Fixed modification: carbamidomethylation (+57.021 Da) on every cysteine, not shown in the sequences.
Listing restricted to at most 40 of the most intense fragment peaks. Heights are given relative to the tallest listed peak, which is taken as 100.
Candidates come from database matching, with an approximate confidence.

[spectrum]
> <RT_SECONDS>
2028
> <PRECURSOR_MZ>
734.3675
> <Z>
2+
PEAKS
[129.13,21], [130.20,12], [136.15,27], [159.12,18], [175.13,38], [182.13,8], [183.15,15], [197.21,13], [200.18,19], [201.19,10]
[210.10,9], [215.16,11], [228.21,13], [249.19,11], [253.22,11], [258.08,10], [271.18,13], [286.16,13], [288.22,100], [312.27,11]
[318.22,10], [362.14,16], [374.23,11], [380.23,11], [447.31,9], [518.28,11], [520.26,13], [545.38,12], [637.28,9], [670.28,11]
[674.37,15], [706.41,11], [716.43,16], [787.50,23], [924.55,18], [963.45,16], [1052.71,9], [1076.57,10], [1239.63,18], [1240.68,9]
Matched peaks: y1 (175.13), y5 (545.38), y6 (674.37), y7 (787.50), y8 (924.55), y9 (1052.71), y2-NH3 or b2-NH3 (271.18), y2 or b2 (288.22)
Candidate sequences:
  WTQQHLEAADIR (very high)
Calculated mass: 1466.7266 Da | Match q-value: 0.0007 | Protein match: Neurogenic locus notch homolog protein 2 (NOTCH2, Q04721) | Location: 1789-1800 | Organism: Homo sapiens | Measured neutral mass: 1466.720 Da | Termini: one end was not made by the enzyme | Order not fixed by the main ion series: W1-Q3, A8-I11

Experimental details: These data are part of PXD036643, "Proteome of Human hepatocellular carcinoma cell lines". Sampled organism(s): Homo sapiens. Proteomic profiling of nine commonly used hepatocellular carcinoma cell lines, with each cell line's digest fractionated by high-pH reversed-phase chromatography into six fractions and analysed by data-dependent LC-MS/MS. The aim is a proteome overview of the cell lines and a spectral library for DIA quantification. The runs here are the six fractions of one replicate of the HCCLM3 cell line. Recorded for this sample: run type: fraction series; strain: HCCLM3; material: cultured cells; health: hepatocellular carcinoma; medium: DMEM with 10% fetal bovine serum; extract: whole-cell lysate tryptic peptides, high-pH reversed-phase fractionated; fraction: 3. Protein cleavage by trypsin. Fragmentation by HCD; spectra measured on Q Exactive HF. Fragment masses are of low resolution, good to about 0.5 m/z.